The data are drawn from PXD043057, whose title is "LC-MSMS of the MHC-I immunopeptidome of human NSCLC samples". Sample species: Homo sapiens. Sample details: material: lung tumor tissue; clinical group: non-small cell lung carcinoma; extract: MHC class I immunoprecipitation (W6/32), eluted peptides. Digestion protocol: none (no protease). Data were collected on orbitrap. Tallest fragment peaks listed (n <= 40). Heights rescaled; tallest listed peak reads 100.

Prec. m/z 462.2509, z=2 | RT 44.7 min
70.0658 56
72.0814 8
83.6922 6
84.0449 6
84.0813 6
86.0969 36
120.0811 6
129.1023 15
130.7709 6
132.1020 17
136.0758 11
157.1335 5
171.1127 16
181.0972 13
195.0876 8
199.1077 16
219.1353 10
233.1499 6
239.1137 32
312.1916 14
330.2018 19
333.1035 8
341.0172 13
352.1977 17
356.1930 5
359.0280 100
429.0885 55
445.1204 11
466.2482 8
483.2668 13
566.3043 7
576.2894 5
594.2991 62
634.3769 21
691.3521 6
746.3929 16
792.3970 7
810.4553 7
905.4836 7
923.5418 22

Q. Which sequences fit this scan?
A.
#1 THLGGQPTL - confident

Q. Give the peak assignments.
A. y1 (132.1020) | y2 (233.1499) | y3 (330.2018) | b2 (239.1137) | b3 (352.1977) | b6 (594.2991) | b7 (691.3521) | b8 (792.3970) | y3-H2O (312.1916) | b6-H2O (576.2894) | a6 (566.3043) | int LG (171.1127) | int PT-H2O (181.0972) | int PT (199.1077) | int LGGQ (356.1930) | imm P (70.0658) | imm Q-NH3 (84.0449) | imm L/I (86.0969)

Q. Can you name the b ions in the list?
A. b2, b3, b6, b7 and b8.

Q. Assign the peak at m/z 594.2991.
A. m/z 594.2991 is due to b6, that is, the first 6 residues (THLGGQ), charge 1+.

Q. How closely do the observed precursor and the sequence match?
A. Taking 462.2509 as the calculated m/z, the error equals 0.0 ppm.

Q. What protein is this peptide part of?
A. Homeodomain-interacting protein kinase 3 (HIPK3, Q9H422), residues 1110 to 1118.